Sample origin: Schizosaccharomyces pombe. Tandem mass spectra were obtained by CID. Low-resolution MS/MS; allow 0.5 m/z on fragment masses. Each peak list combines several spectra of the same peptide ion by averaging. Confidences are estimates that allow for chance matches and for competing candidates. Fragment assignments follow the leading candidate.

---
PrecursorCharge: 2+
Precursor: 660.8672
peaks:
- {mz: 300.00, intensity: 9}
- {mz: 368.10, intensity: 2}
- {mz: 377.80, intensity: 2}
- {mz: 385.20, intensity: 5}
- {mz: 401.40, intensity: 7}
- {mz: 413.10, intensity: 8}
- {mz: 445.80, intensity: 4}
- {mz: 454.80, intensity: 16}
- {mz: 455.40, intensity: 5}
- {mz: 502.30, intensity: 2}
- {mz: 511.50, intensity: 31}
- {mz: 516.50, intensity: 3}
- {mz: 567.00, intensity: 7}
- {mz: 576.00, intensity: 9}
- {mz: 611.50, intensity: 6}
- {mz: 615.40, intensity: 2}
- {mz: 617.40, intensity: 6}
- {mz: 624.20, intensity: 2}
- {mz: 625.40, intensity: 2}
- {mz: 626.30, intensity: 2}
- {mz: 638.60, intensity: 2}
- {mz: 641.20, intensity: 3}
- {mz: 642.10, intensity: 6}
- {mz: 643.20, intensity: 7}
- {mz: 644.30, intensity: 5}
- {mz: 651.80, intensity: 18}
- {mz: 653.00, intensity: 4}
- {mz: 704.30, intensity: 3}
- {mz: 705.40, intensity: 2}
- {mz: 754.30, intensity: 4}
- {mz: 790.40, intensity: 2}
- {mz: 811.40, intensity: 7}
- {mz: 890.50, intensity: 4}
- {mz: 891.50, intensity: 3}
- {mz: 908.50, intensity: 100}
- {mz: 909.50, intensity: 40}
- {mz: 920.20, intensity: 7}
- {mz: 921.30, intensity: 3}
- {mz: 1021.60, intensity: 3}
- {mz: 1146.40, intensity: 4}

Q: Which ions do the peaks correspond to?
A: 617.40 is y5; 754.30 is y6 +H; 377.80 is y6^2; 811.40 is y7 +G; 908.50 is y8 +P; 454.80 is y8^2; 1021.60 is y9 +L; 511.50 is y9^2; 576.00 is y10^2 +E; 300.00 is b3 +VAE; 413.10 is b4 +L; 704.30 is b7 +PGH; 920.20 is b9 +TD; 1146.40 is b11 +LI; 890.50 is y8-18; 385.20 is a4; 651.80 is prec-18^2; 909.50 is y8 13C; 921.30 is b9 13C

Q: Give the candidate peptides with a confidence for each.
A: VAELPGHTDLIR
Assignment confidence: 0.99
Other possibilities: none

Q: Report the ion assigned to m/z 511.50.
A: Ion y9^2 is the peak at m/z 511.50: the last 9 residues (LPGHTDLIR), charge 2+.

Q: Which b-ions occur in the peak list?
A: b3, b4, b7, b9 and b11.